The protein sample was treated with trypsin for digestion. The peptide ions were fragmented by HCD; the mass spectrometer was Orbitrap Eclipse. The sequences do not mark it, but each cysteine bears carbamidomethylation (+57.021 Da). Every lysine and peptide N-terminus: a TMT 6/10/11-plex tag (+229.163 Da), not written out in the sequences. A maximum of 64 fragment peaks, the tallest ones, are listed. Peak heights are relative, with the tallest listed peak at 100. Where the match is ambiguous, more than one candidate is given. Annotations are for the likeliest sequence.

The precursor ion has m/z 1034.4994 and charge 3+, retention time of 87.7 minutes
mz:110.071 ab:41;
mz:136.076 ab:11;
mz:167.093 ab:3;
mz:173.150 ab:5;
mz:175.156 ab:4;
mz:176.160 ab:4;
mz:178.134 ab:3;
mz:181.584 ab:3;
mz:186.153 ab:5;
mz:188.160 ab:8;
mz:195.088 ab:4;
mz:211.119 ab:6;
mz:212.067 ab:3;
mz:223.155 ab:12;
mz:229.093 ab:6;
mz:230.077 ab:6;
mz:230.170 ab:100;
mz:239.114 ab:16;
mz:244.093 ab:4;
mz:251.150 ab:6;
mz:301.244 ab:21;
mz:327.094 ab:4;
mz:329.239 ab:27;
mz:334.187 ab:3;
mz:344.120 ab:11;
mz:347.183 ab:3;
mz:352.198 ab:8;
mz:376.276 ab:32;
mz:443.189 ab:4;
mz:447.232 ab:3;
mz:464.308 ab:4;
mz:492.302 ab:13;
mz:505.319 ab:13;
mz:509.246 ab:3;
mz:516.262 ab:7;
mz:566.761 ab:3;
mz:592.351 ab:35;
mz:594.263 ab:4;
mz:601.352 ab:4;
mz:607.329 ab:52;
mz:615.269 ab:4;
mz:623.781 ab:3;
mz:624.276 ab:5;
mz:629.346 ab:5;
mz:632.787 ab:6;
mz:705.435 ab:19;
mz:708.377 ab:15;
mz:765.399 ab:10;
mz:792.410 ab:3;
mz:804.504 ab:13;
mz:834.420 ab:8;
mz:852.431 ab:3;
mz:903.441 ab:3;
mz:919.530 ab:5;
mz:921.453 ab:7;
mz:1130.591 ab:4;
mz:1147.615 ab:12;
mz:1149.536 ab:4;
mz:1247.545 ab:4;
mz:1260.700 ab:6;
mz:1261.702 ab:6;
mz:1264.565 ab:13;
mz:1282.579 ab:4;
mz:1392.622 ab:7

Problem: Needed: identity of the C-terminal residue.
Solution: Lysine, written K.

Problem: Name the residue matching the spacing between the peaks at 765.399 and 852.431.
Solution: It works out to 87.032, which fits serine (S) (residue mass 87.032).

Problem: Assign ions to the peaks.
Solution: {"Imm-H": 110.071, "Imm-Y": 136.076, "internal TH-CO": 211.119, "internal HI-CO": 223.155, "internal NN": 229.093, "internal ND": 230.077, "tag ion": 230.170, "internal TH": 239.114, "internal DQ": 244.093, "internal HI": 251.150, "a(1)": 301.244, "b(1)": 329.239, "internal ITH-H2O": 334.187, "internal NND": 344.120, "internal ITH": 352.198, "y(1)": 376.276, "internal NNDV": 443.189, "a(2)": 464.308, "b(2)": 492.302, "y(2)": 505.319, "y(3)": 592.351, "b(3)": 607.329, "y(4)": 705.435, "b(4)": 708.377, "b(5)": 765.399, "y(5)": 804.504, "b(6)-H2O": 834.420, "b(6)": 852.431, "y(6)": 919.530, "b(7)-H3PO4": 921.453, "y(8)-NH3": 1130.591, "y(8)": 1147.615, "b(9)-H3PO4": 1149.536, "y(9)": 1260.700, "y(9) iso1": 1261.702, "b(10)-H3PO4": 1264.565, "b(11)-H3PO4": 1392.622}

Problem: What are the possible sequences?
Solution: VYDTGSS(+79.97)NNDQITHINNDVISEK
Chance of being right: 0.90
Alternative assignments: VYDTGS(+79.97)SNNDQITHINNDVISEK 0.05
These differ only in where the modification sits.

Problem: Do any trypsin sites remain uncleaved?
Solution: There are none.

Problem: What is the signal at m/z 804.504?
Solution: You are looking at y(5) at m/z 804.504, which corresponds to the last 5 residues (VISEK), charge 1+.